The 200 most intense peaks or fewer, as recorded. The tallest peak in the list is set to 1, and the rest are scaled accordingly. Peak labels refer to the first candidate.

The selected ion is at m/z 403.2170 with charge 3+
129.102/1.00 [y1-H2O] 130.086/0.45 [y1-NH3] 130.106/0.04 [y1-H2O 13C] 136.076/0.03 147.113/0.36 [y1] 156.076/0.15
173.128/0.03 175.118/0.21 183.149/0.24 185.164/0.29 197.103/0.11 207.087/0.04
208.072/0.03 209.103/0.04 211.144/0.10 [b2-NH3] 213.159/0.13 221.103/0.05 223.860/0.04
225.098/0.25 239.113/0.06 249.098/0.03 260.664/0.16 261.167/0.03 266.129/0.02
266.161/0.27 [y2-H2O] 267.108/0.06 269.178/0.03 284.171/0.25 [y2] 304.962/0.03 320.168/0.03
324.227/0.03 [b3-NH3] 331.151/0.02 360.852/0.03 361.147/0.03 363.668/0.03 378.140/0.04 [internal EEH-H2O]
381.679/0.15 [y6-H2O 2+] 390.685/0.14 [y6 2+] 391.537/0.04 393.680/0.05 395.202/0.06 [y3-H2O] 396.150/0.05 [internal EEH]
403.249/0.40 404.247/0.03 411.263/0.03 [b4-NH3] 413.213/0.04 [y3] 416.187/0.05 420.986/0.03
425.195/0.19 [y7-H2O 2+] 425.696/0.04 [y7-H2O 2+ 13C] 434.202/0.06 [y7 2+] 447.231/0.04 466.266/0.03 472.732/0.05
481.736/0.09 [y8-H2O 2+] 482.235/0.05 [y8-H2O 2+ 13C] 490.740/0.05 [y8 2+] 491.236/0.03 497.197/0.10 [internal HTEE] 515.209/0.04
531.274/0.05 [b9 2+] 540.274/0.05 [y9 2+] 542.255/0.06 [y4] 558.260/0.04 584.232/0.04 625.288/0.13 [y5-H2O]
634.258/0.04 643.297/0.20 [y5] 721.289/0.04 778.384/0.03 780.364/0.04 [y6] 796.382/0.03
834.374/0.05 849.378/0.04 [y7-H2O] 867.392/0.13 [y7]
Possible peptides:
#1 KVLSHTEEHK [very strong]
Calculated mass: 1206.6357 Da | Precursor error: -5.4 ppm | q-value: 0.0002 | Protein's organism: Mus musculus | Neutral mass: 1206.629 Da | Residues the ladder does not order: none

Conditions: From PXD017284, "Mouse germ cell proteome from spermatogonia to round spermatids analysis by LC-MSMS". The material is from Mus musculus. Cleavage enzyme: trypsin. Precursors were fragmented using HCD; instrument: Q Exactive HF.